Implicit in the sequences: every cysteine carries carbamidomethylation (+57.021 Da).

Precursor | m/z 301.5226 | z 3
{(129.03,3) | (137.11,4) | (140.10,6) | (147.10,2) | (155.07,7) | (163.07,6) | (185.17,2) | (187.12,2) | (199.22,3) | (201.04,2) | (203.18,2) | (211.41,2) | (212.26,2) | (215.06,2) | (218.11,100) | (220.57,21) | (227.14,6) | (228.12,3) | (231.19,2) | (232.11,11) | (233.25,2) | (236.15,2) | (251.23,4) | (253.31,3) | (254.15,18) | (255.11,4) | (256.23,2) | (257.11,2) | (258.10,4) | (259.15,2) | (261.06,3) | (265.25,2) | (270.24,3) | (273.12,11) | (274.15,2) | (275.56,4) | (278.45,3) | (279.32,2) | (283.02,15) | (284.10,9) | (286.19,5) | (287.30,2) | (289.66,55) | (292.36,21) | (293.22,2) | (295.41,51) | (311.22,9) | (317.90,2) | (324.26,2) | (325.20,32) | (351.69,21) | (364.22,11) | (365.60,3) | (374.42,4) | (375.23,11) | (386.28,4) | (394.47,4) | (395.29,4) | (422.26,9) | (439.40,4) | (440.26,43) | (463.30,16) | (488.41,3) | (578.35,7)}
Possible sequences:
1. LHIVDAVK[Label:13C(6)15N(2)]	99%
Modifications: a heavy SILAC label on K8; Formula: C35[13C]6H71N9[15N]2O11; Mass error: -1.9 ppm; Backbone bonds with an ion: 6 of 7; Order not fixed by the main ion series: L1-H2
Ions assigned:
{(129.03,3) (none) | (137.11,4) (y1-H2O+) | (140.10,6) (none) | (147.10,2) (none) | (155.07,7) (y1+) | (163.07,6) (none) | (185.17,2) (none) | (187.12,2) (none) | (199.22,3) (none) | (201.04,2) (none) | (203.18,2) (none) | (211.41,2) (none) | (212.26,2) (none) | (215.06,2) (none) | (218.11,100) (none) | (220.57,21) (y4++) | (227.14,6) (none) | (228.12,3) (none) | (231.19,2) (none) | (232.11,11) (b4++) | (233.25,2) (none) | (236.15,2) (none) | (251.23,4) (b2+) | (253.31,3) (none) | (254.15,18) (y2+) | (255.11,4) (none) | (256.23,2) (none) | (257.11,2) (none) | (258.10,4) (none) | (259.15,2) (none) | (261.06,3) (none) | (265.25,2) (none) | (270.24,3) (y5++) | (273.12,11) (none) | (274.15,2) (none) | (275.56,4) (none) | (278.45,3) (none) | (279.32,2) (none) | (283.02,15) (none) | (284.10,9) (none) | (286.19,5) (none) | (287.30,2) (none) | (289.66,55) (b5++) | (292.36,21) (none) | (293.22,2) (none) | (295.41,51) (precursor-H2O+++) | (311.22,9) (none) | (317.90,2) (none) | (324.26,2) (none) | (325.20,32) (y3+) | (351.69,21) (none) | (364.22,11) (b3+) | (365.60,3) (none) | (374.42,4) (none) | (375.23,11) (none) | (386.28,4) (none) | (394.47,4) (none) | (395.29,4) (none) | (422.26,9) (y4-H2O+) | (439.40,4) (none) | (440.26,43) (y4+) | (463.30,16) (b4+) | (488.41,3) (none) | (578.35,7) (b5+)}

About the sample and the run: The sample originates from Staphylococcus aureus subsp. aureus str. Newman. The sample was digested using trypsin. Fragmentation was done with CID. Fragment m/z values are accurate only to about 0.5.